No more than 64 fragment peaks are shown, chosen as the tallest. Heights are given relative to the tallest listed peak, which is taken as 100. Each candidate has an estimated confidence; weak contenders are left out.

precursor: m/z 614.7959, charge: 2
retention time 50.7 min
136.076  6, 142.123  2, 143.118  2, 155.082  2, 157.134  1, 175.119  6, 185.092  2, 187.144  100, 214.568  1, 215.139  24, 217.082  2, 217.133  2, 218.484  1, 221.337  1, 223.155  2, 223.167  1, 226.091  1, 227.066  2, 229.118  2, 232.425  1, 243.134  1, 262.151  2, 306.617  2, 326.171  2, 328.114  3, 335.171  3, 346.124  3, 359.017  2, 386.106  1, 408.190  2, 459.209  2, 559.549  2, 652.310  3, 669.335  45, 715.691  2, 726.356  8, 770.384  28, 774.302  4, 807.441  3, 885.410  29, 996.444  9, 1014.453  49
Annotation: 175.119 y_1 +R; 262.151 y_2 +S; 669.335 y_5 +PFY; 335.171 y_5++; 770.384 y_6 +T; 885.410 y_7 +D; 1014.453 y_8 +E; 215.139 b_2 +TL; 459.209 b_4 +ED; 408.190 y_3-NH3; 652.310 y_5-NH3; 996.444 y_8-H2O; 326.171 b_3-H2O; 187.144 a_2; 217.082 int. DT; 243.134 int. LE; 328.114 int. EDT-H2O; 346.124 int. EDT; 136.076 imm Y
Peptide call: TLEDTPFYSR
Conf.: 0.99
Close rivals: -
PTMs: none; Elemental formula: C55H81N13O19; Error: +0.1 ppm; Intensity explained: 87%; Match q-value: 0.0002; Source protein: CrtC (crtC, G5CKL3); Organism: Candidatus Thiodictyon; Neutral mass: 1227.577 Da

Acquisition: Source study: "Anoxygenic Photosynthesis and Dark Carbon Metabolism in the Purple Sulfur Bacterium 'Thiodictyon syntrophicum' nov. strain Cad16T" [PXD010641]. Material from Candidatus Thiodictyon syntrophicum str. Cad16 was analysed. Sample conditions: strain: Cad16T; genome: GCA_002813775.1; material: cells from in situ dialysis bag culture; medium: autotrophic Pfennig's medium II; setting: Lake Cadagno chemocline, in situ. Protease for the digest: trypsin. Instrument: Q Exactive (fragmentation by HCD).